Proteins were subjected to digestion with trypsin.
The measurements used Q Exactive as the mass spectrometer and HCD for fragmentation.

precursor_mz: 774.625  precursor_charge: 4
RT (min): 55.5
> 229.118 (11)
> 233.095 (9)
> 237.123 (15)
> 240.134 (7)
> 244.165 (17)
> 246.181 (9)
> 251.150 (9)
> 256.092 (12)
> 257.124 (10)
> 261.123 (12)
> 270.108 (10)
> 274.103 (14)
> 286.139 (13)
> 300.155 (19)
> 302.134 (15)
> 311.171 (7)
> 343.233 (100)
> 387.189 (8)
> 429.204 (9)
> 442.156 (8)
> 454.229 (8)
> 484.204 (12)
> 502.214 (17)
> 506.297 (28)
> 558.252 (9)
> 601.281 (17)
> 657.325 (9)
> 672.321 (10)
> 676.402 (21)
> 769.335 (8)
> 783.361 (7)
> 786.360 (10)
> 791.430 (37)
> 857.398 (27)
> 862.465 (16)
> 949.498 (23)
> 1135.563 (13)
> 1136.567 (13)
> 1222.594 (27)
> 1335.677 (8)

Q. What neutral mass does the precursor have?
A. Multiplying (m/z − 1.00728) by 4 gives a neutral mass of 3094.471 Da.

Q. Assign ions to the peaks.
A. 229.118 internal EV; 233.095 internal TM; 246.181 y(2); 256.092 internal DGT-H2O; 257.124 internal ANA; 261.123 internal YP; 274.103 internal DGT; 286.139 internal DVA; 300.155 b(3); 302.134 internal VSD; 343.233 y(3); 387.189 b(4); 484.204 b(5)-H2O; 502.214 b(5); 506.297 y(4); 601.281 b(6); 672.321 b(7); 676.402 y(6); 769.335 b(8)-NH3; 786.360 b(8); 791.430 y(7); 857.398 b(9); 862.465 y(8); 949.498 y(9); 1135.563 y(11); 1136.567 y(11) isotope; 1222.594 y(12); 1335.677 y(13)

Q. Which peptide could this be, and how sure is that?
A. AEVSDVANAVLDGTDATMLSGESAN[+0.9840]GLYPVK
Estimated probability: 0.99

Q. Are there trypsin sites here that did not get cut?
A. It has none.

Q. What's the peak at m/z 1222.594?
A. Peak m/z 1222.594 -> y(12): the last 12 residues (SGESANGLYPVK), charge 1+.

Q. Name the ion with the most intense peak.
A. Assignment for m/z 343.233: y(3), i.e. the last 3 residues (PVK), charge 1+.